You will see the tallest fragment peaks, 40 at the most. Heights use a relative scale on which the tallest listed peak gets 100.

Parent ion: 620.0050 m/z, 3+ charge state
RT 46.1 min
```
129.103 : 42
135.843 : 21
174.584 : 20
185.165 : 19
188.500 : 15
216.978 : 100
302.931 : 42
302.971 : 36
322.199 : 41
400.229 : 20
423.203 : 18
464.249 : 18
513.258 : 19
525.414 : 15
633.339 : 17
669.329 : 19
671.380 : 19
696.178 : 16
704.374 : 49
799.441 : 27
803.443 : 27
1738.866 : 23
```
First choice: RKDSAIQQQVANLQMK, probable
Mass error: +2.2 ppm
Explained intensity: 35%
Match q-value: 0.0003
Protein: Cytoplasmic dynein 1 heavy chain 1 (DYNC1H1, Q14204)
Residues: 1227-1242
Protein's organism: Homo sapiens
Residues the ladder does not order: R1-D3, S4-I6, N12-K16
Ion assignments: 633.339: y5, 704.374: y6, 803.443: y7, 400.229: b3, 671.380: b6, 799.441: b7, 464.249: b8++, 129.103: y1-H2O

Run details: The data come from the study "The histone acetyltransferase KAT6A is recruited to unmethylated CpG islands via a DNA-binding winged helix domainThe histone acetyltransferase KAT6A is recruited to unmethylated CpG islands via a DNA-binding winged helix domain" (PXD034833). Sample species: Homo sapiens. Sample conditions: strain: HEK293; material: cells; extract: FLAG immunoprecipitation. Digestion enzyme: trypsin. Instrument used: Q Exactive HF. Fragmentation used: HCD.